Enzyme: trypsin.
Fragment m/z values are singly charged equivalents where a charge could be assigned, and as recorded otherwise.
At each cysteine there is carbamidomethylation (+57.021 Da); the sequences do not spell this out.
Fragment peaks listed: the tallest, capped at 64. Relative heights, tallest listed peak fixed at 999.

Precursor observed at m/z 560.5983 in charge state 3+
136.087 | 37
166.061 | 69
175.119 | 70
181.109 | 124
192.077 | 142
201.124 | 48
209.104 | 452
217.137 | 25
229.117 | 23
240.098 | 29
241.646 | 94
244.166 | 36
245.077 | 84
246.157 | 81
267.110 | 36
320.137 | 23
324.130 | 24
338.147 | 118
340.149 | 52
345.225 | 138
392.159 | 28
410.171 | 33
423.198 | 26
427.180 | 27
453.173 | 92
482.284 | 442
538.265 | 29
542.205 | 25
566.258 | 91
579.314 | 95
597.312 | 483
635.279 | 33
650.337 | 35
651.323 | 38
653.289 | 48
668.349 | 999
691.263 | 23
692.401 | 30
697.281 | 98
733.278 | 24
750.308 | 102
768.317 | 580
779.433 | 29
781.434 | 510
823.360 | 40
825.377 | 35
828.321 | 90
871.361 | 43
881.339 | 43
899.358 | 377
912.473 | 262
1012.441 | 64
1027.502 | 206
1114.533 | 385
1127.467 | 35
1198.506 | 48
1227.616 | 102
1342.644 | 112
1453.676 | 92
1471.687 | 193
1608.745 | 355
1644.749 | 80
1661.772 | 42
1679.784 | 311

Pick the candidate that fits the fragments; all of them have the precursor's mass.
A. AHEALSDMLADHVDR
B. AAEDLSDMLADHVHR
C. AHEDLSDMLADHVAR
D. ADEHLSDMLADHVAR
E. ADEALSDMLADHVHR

C, which is AHEDLSDMLADHVAR. Matched b and y ions per candidate: 6 for A, 3 for B, 24 for C, 20 for D and 3 for E.

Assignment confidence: 0.99
Annotation:
175.119  y1
246.157  y2
345.225  y3
482.284  y4
241.646  y4(2+)
597.312  y5
668.349  y6
781.434  y7
912.473  y8
1027.502  y9
1114.533  y10
1227.616  y11
1342.644  y12
1471.687  y13
1608.745  y14
209.104  b2
338.147  b3
453.173  b4
566.258  b5
653.289  b6
768.317  b7
899.358  b8
1012.441  b9
1198.506  b11
650.337  y6-H2O
651.323  y6-NH3
1453.676  y13-H2O
320.137  b3-H2O
635.279  b6-H2O
750.308  b7-H2O
881.339  b8-H2O
181.109  a2
538.265  a5
871.361  a8
1679.784  parent
201.124  int(LS)
229.117  int(DL)
245.077  int(ED)
267.110  int(HE)
324.130  int(ADH)
423.198  int(ADHV)